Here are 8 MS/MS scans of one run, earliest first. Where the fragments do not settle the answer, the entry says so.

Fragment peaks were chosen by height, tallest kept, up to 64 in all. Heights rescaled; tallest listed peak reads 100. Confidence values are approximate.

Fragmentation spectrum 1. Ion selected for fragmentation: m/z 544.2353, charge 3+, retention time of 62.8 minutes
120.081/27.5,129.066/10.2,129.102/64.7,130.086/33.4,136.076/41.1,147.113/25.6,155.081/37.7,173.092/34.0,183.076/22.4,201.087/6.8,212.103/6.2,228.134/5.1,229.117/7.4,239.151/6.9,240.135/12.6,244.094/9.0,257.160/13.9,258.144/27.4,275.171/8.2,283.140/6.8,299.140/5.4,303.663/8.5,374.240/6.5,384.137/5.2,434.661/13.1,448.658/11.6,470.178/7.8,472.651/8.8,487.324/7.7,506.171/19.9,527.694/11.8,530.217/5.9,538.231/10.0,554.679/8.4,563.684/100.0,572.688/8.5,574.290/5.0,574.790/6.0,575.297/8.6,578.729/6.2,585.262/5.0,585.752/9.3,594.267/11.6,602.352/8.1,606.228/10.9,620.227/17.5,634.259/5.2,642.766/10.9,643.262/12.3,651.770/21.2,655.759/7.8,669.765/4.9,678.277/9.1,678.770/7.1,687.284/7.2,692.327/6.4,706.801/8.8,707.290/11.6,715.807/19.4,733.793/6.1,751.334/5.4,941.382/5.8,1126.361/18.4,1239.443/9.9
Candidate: M[+15.9949]SSTEQETM[+15.9949]QGIEK
How sure: 60%
Explained peaks:
m/z 147.113: y1
m/z 129.102: y1-H2O
m/z 130.086: y1-NH3
m/z 258.144: y2-H2O
m/z 538.231: precursor-H2O+++

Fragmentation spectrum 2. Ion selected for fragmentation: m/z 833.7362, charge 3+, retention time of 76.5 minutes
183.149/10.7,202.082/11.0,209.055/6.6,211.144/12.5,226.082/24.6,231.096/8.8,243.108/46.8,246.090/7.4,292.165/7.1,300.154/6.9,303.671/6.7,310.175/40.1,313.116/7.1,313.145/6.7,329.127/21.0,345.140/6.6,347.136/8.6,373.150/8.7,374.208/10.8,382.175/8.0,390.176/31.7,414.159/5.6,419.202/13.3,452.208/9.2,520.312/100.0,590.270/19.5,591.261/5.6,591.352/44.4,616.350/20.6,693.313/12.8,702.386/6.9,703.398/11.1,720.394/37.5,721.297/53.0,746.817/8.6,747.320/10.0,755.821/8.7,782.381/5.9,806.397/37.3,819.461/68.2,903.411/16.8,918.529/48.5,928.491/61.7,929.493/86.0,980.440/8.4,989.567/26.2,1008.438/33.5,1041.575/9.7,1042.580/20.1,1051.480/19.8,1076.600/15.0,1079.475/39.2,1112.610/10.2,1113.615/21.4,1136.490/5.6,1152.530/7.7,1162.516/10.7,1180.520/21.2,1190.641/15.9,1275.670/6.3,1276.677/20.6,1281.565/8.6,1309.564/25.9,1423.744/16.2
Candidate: YDGEFPLWVLVEFFSFGMTSK
How sure: 55%
Explained peaks:
m/z 1051.480: y9
m/z 1180.520: y10
m/z 1008.438: b8
m/z 1162.516: y10-H2O
Likely interfering peptide: NQFYALPQSPQMLK (2+, m/z 832.93): b2 243.108, b3 390.176, y5 616.350, y8 928.491, y9 1041.575, y10 1112.610, y11 1275.670

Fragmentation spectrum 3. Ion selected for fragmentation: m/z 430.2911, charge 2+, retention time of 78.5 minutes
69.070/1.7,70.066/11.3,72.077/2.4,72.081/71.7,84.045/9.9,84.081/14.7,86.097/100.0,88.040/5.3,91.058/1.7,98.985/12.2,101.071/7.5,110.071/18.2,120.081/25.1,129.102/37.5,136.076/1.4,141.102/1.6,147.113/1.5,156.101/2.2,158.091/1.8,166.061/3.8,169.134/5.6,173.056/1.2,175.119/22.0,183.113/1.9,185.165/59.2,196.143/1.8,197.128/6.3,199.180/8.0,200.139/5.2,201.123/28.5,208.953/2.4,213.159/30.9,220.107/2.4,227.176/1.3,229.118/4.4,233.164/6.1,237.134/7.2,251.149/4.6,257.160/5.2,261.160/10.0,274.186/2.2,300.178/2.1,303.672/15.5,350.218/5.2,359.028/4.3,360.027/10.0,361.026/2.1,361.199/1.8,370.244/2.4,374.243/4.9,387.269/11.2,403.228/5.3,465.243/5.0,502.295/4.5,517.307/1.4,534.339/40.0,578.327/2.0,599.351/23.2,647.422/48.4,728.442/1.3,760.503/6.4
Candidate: unknown
A peptide near this m/z would explain some peaks: DLVHLVQLAKPVVER (4+, m/z 429.76): y1 175.119, b2 229.118, y3 403.228, b4 465.243, y4 502.295, b5 578.327, y5 599.351

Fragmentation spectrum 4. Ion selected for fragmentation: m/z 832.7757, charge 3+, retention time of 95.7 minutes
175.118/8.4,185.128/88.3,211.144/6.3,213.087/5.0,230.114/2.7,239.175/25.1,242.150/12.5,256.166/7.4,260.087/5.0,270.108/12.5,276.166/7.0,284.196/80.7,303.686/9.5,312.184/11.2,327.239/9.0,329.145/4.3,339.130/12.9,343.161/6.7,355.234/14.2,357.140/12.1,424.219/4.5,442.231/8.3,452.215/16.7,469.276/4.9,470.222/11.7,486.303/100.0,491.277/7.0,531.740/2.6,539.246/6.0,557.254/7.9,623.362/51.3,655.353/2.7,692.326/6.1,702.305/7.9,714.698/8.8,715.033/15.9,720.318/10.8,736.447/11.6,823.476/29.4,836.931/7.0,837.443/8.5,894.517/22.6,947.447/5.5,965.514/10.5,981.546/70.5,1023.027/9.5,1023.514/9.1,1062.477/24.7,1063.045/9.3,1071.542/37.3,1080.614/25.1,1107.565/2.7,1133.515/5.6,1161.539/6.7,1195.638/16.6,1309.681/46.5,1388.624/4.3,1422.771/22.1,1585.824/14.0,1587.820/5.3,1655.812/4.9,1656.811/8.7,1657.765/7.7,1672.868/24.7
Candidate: no confident match

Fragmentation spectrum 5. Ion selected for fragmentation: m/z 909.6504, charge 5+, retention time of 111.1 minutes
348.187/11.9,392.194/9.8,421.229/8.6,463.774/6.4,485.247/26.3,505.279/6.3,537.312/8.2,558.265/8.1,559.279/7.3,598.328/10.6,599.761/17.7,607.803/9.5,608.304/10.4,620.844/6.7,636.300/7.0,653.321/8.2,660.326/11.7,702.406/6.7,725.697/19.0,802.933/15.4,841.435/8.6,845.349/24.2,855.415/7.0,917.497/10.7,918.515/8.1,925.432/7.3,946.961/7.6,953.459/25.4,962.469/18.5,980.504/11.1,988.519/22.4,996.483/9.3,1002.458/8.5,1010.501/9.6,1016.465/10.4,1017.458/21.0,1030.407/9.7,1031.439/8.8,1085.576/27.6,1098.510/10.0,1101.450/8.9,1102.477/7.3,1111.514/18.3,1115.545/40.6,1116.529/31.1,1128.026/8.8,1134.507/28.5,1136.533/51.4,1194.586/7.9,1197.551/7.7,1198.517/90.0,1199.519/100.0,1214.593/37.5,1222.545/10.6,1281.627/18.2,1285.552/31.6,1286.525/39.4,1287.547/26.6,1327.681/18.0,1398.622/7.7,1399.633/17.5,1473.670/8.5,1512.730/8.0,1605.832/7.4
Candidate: no confident match

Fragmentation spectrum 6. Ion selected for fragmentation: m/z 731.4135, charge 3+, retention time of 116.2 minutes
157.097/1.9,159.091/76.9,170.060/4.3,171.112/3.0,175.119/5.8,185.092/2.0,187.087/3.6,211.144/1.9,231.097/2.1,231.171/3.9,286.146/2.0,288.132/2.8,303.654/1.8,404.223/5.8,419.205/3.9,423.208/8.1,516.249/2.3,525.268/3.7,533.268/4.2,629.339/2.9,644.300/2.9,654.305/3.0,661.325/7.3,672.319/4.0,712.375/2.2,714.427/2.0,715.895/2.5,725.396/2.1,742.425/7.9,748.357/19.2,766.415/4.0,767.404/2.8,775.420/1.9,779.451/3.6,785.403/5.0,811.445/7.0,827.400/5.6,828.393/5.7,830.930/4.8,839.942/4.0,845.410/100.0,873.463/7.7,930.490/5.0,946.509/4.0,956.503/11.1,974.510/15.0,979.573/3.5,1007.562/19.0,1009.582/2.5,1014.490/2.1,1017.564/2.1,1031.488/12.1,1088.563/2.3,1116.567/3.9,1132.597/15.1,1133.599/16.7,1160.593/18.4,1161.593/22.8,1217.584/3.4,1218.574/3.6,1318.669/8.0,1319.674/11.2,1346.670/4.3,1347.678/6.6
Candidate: unassigned
A peptide near this m/z would explain some peaks: DFRPLLMTWWPSQETQR (3+, m/z 731.03): y1 175.119, y3 404.223, b3 419.205, y4 533.268, b5 629.339, y5 661.325, b6 742.425, y6 748.357, y7 845.410, b7 873.463, b8 974.510, y8 1031.488, b9 1160.593, b10 1346.670

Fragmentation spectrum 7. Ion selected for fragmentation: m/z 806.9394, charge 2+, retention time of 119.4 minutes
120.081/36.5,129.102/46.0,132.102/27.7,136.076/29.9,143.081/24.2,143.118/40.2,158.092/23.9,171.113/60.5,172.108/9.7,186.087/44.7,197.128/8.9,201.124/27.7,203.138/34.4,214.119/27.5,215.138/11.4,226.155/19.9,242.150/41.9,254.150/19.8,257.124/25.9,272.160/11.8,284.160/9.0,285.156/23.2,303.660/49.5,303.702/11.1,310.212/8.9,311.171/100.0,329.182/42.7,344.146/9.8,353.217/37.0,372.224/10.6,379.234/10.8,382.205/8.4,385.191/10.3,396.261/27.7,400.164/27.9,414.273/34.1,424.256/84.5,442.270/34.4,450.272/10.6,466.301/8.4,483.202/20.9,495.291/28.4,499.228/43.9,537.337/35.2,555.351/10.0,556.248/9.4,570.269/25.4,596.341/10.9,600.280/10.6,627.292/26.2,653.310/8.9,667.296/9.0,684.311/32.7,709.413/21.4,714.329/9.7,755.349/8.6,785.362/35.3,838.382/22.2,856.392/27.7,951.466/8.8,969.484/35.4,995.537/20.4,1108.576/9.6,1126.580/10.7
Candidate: no peptide assigned

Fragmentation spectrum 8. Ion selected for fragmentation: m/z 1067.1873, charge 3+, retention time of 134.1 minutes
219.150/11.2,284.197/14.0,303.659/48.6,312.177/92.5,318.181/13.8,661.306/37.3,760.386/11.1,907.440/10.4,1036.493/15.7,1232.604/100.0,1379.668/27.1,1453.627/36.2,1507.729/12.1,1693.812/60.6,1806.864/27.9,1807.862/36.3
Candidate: not identified

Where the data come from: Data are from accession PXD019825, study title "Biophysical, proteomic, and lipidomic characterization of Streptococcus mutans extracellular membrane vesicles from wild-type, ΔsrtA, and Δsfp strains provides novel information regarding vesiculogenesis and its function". Taxon: Streptococcus mutans serotype C. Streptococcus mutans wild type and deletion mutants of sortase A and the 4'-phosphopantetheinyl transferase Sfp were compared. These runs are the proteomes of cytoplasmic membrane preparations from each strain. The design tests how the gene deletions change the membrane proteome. Proteins were cut into peptides with trypsin. Acquisition instrument: Q Exactive HF.